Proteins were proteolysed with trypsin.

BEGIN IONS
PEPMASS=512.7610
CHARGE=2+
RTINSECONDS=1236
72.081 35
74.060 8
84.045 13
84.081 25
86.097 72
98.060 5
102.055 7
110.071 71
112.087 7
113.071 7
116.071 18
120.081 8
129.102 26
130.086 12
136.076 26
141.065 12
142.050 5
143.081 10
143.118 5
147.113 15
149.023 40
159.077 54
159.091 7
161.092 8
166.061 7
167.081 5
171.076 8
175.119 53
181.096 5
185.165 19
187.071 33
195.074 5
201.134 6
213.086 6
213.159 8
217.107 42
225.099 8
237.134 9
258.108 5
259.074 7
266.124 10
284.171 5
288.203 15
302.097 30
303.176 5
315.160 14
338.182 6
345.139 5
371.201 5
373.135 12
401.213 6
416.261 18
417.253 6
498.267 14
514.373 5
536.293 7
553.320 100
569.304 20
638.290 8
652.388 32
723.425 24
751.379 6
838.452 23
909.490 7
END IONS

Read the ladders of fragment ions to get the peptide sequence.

The precursor at m/z 512.7610, charge 2+, has a neutral mass of 1023.507 Da.

Series: y; read from: C-terminus; start: water plus a proton (19.018):
y1 175.119: +156.101 = R
y2 288.203: +113.084 = L/I
y3 416.261: +128.058 = Q
y4 553.320: +137.059 = H
y5 652.388: +99.068 = V
y6 723.425: +71.037 = A
y7 838.452: +115.027 = D
y8 909.490: +71.038 = A
Gap from the last y ion to MH+: 115.02 = tentatively D

b series, N-terminal residue first, counted from a proton (1.007):
b(n) 187.071: +186.064 = a gap that could be W, or A + D, or E + G
b(n) 302.097: +115.026 = D
b(n) 373.135: +71.038 = A

What the steps support is (115.02 Da)ADAVHQLR; they leave the rest open. I and L are not distinguished.

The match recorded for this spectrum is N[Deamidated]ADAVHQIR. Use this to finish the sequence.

N[Deamidated] accounts for the 115.02 gap (calc. 115.027).
The whole peptide comes to 1023.510 Da, against 1023.507 measured.

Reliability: 99%
Ion assignments: {"imm V": 72.081, "imm Q-17": 84.045, "imm L/I": 86.097, "imm H": 110.071, "imm R-17": 112.087, "a2": 159.077, "y1": 175.119, "b2": 187.071, "int VH": 237.134, "int ADA": 258.108, "int HQ": 266.124, "y2": 288.203, "b3": 302.097, "a4": 345.139, "b4": 373.135, "y3": 416.261, "y4-17": 536.293, "y4": 553.320, "y5": 652.388, "y6": 723.425, "y7": 838.452, "y8": 909.490}